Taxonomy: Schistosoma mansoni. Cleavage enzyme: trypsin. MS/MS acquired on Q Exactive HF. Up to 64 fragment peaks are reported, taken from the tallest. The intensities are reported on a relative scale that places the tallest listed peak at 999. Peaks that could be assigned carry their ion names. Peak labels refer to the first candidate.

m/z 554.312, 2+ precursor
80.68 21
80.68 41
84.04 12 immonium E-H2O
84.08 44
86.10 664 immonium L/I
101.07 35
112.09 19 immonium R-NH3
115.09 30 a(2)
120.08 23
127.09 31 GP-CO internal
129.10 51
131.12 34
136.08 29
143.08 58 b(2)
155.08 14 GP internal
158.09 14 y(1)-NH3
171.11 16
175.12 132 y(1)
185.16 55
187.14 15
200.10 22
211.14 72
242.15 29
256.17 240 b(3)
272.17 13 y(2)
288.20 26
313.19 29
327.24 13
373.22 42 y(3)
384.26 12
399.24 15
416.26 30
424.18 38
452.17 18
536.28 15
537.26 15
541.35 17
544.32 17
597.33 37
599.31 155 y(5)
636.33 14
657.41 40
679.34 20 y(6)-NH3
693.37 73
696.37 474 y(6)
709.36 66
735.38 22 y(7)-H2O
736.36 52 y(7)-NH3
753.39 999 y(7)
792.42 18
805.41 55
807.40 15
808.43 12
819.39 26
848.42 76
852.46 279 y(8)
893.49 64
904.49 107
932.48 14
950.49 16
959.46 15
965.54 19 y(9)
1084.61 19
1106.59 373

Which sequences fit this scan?
AALVGPPETPR
Confidence: 99%

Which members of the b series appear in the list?
b2 and b3.